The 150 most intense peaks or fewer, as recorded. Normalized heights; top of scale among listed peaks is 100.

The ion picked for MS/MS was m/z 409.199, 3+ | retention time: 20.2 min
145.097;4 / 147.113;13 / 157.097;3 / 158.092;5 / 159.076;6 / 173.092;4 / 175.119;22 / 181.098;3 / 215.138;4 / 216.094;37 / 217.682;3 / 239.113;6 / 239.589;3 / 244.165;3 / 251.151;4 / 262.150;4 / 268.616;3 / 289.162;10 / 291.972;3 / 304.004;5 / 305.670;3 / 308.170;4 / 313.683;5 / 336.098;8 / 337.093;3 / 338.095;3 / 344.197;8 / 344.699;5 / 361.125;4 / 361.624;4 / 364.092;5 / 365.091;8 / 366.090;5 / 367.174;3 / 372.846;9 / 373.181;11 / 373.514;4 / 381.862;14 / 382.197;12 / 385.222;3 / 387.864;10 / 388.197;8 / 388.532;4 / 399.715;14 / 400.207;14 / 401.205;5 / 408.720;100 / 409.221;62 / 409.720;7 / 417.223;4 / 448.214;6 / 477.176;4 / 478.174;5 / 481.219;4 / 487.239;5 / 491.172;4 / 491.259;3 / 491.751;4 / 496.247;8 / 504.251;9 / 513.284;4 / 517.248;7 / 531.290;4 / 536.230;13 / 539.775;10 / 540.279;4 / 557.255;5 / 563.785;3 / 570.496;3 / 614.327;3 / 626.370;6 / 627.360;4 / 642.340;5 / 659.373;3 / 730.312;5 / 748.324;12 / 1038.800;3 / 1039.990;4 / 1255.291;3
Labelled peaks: 147.113 [y_1] | 385.222 [y_3] | 513.284 [y_4] | 626.370 [y_5] | 313.683 [y_5^2] | 491.259 [y_8^2] | 539.775 [y_9^2] | 496.247 [y_4-NH3] | 181.098 [b_2-CH4SO] | 536.230 [b_5-CH4SO] | 540.279 [y_9^2 13C]
Potential peptides:
1. M[+15.9949]PSMHIQTHK (confidence 0.85)
Molecular formula: C51H84N16O15S2
Monoisotopic mass: 1224.5743 Da
Share of listed intensity explained: 11%
Protein match: AHNAK nucleoprotein (AHNAK, A0A3Q1NE82)
Location: 1827-1836
Neutral mass: 1224.575 Da

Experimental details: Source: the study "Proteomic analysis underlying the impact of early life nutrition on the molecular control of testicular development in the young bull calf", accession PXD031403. The sample was prepared from Bos taurus. Conditions of this sample: material: testes parenchyma. Proteins were digested with trypsin. Mass spectrometer Q Exactive, fragmentation HCD.